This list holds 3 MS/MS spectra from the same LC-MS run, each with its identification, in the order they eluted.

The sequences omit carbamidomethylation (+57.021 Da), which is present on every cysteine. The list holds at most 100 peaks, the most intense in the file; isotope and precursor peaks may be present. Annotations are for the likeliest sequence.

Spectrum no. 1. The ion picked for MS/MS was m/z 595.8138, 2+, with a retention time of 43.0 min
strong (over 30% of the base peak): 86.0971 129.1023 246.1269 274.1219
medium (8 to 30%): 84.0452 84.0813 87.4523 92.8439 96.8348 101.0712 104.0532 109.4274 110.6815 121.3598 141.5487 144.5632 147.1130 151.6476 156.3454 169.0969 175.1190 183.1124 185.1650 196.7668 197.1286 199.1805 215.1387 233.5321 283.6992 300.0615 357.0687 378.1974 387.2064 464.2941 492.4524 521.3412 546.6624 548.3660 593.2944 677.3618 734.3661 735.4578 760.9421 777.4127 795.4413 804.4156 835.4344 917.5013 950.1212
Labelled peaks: 147.1130 (y1+ +K), 378.1974 (y4+ +SSG), 804.4156 (y8+), 917.5013 (y9+ +L), 274.1219 (b2+ +CL), 387.2064 (b3+ +L), 129.1023 (y1-H2O+), 246.1269 (a2+), 84.0452 (Q-NH3 immonium), 84.0813 (K-NH3 immonium), 86.0971 (L/I immonium), 101.0712 (Q immonium)
Suggested sequence: CLLQVQASSGK
Estimated confidence: high, 90%

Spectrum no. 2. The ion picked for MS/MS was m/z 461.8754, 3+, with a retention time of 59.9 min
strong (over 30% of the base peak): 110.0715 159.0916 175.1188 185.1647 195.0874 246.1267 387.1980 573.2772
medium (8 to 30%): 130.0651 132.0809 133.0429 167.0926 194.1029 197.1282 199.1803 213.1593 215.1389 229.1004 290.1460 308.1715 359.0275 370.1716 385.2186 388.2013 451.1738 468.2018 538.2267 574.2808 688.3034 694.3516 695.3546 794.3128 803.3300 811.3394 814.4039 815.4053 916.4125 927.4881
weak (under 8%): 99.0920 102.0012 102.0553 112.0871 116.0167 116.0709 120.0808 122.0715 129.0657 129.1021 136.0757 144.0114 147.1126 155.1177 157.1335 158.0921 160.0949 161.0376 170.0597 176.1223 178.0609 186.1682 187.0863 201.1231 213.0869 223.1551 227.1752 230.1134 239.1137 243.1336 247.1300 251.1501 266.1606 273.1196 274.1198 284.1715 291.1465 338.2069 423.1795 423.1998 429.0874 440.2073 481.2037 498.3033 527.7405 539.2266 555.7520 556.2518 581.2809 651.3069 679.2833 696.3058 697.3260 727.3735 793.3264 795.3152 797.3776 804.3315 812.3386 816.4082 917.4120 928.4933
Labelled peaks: 175.1188 (y1+ +R), 290.1460 (y2+ +D), 387.1980 (y3+ +P), 194.1029 (y3++), 573.2772 (y4+ +W), 688.3034 (y5+ +D), 803.3300 (y6+ +D), 916.4125 (y7+ +L), 555.7520 (y9++ +GH), 468.2018 (b4+), 581.2809 (b5+ +L), 696.3058 (b6+ +D), 811.3394 (b7+ +D), 158.0921 (y1-NH3+), 273.1196 (y2-NH3+), 370.1716 (y3-NH3+), 793.3264 (b7-H2O+), 133.0429 (a1+), 246.1267 (a2+), 440.2073 (a4+), 167.0926 (GH-CO internal), 195.0874 (GH internal), 213.0869 (PD internal), 223.1551 (HL-CO internal), 251.1501 (HL internal), 308.1715 (LGH internal), 423.1998 (GHLD internal), 481.2037 (HLDD internal), 110.0715 (H immonium), 112.0871 (R-NH3 immonium), 159.0916 (W immonium), 160.0949 (W immonium isotope), 176.1223 (y1+ isotope), 247.1300 (a2+ isotope), 291.1465 (y2+ isotope), 388.2013 (y3+ isotope), 556.2518 (y9++ isotope), 574.2808 (y4+ isotope), 804.3315 (y6+ isotope), 812.3386 (b7+ isotope), 917.4120 (y7+ isotope)
Suggested sequence: CLGHLDDWPDR
Estimated confidence: very high, 99%

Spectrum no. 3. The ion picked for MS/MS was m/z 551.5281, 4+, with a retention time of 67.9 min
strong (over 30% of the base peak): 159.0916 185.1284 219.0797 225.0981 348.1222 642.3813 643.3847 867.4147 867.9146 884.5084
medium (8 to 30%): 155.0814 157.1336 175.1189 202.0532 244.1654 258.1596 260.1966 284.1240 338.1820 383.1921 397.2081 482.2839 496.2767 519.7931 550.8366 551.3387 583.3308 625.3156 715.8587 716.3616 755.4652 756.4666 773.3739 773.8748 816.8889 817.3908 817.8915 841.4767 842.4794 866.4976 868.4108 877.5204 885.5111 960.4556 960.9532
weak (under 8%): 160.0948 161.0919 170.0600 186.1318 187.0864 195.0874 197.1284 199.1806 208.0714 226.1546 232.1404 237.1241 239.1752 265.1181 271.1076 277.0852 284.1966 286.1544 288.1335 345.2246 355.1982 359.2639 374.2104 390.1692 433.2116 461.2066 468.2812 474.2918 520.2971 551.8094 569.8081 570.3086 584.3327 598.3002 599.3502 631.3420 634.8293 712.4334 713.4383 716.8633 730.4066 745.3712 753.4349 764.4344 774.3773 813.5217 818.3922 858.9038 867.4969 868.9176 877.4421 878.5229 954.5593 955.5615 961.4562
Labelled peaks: 175.1189 (y1+ +R), 232.1404 (y2+ +G), 345.2246 (y3+ +I), 482.2839 (y4+ +H), 583.3308 (y5+ +T), 753.4349 (y7+ +AV), 569.8081 (y10++ +NRD), 715.8587 (y12++ +YE), 816.8889 (y14++ +SD), 867.4147 (y15++ +T), 960.4556 (y16++ +W), 185.1284 (b2+ +IA), 284.1966 (b3+ +V), 858.9038 (y15-NH3++), 157.1336 (a2+), 338.1820 (VTH internal), 159.0916 (W immonium), 160.0948 (W immonium isotope), 186.1318 (b2+ isotope), 570.3086 (y10++ isotope), 584.3327 (y5+ isotope), 716.3616 (y12++ isotope), 716.8633 (y12++ 2nd isotope), 817.3908 (y14++ isotope), 817.8915 (y14++ 2nd isotope), 818.3922 (y14++ 3rd isotope), 867.9146 (y15++ isotope), 868.4108 (y15++ 2nd isotope), 868.9176 (y15++ 3rd isotope), 960.9532 (y16++ isotope), 961.4562 (y16++ 2nd isotope)
Suggested sequence: IAVWTSDYENRDAVTHIGR
Estimated confidence: very high, 99%
Looks chimeric with: AM[Oxidation]ELPADVIK, charge 2, m/z 551.79; its peaks: 219.0797 (b2+), 260.1966 (y2+), 348.1222 (b3+), 359.2639 (y3+), 461.2066 (b4+), 474.2918 (y4+), 642.3813 (y6+), 755.4652 (y7+), 884.5084 (y8+)

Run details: Taxonomy: Dicentrarchus labrax. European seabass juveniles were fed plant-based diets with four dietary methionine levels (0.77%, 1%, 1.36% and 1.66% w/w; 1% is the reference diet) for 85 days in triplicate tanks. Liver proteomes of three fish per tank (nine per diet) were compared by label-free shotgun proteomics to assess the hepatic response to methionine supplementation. Sample conditions: material: liver; time: 85 days of feeding. The proteins underwent trypsin digestion. Source instrument: Q Exactive.